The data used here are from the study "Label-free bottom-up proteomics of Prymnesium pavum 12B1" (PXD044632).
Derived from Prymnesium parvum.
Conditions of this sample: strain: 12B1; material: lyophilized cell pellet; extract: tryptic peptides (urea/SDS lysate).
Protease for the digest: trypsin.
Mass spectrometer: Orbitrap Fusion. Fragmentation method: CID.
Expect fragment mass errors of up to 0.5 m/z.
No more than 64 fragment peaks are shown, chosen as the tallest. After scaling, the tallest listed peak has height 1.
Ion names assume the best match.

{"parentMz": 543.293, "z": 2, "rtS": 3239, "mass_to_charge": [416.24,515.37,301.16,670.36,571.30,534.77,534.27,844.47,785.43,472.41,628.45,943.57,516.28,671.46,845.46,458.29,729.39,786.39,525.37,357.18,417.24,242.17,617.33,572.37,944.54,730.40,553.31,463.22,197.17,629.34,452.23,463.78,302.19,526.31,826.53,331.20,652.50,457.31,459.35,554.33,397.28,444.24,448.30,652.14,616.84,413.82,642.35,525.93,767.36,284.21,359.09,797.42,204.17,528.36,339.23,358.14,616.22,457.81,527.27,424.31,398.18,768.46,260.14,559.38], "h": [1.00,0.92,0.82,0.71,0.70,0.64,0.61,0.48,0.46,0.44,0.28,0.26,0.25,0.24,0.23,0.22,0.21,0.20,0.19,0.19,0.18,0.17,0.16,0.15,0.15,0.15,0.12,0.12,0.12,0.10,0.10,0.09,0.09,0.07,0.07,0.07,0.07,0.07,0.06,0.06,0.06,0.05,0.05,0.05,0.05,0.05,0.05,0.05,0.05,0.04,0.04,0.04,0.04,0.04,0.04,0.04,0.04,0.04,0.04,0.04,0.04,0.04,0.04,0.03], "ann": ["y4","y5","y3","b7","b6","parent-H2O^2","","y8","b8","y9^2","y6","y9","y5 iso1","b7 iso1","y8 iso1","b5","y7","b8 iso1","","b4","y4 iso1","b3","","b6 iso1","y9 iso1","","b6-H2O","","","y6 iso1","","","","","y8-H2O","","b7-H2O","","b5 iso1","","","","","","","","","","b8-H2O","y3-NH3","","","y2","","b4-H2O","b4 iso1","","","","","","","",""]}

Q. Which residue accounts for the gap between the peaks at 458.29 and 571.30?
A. The gap amounts to 113.01; the matching residue is leucine or isoleucine (L/I) at residue mass 113.08.

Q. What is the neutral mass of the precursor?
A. The value is 1084.571 Da, the product of (m/z − 1.00728) and 2.

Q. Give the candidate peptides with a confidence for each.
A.
#1 AAVDTLVDPGK, confident

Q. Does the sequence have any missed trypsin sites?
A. No.

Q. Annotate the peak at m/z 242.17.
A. Assignment for m/z 242.17: b3, i.e. the first 3 residues (AAV), charge 1+.